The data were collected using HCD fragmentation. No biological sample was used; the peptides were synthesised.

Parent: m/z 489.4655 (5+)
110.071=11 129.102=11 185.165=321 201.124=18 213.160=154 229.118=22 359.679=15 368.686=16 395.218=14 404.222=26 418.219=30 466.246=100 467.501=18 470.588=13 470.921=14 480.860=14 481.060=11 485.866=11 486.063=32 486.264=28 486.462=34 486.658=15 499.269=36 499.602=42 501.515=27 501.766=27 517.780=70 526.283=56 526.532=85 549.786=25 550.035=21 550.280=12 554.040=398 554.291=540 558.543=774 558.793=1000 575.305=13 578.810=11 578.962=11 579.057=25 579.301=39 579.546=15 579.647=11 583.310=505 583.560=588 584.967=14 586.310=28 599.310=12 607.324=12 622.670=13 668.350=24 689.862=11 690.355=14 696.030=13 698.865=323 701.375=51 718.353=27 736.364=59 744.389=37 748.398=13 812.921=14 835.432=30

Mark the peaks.
- y8^2+, 517.78
- y9^2+, 586.31
- y11^2+, 698.87
- y11^3+, 466.25
- y12^2+, 748.40
- y12^3+, 499.27
- y13^2+, 812.92
- y14^3+, 584.97
- y15^3+, 622.67
- y16^3+, 668.35
- y17^3+, 701.38
- y18^3+, 744.39
- b2, 213.16
- b12^3+, 470.59
- y1-18, 129.10
- y11-18^2+, 689.86
- y11-17^2+, 690.36
- a2, 185.17
- parent-18^5+, 485.87
- parent-17^5+, 486.06
- immonium H, 110.07
- b12^3+ isotope, 470.92
- parent-17^5+ isotope, 486.26
- parent-17^5+ 2nd isotope, 486.46
- parent-17^5+ 3rd isotope, 486.66
- y12^3+ isotope, 499.60

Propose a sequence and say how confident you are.
LVEVHLQEVPQHPELQKYEK (prob. 0.99)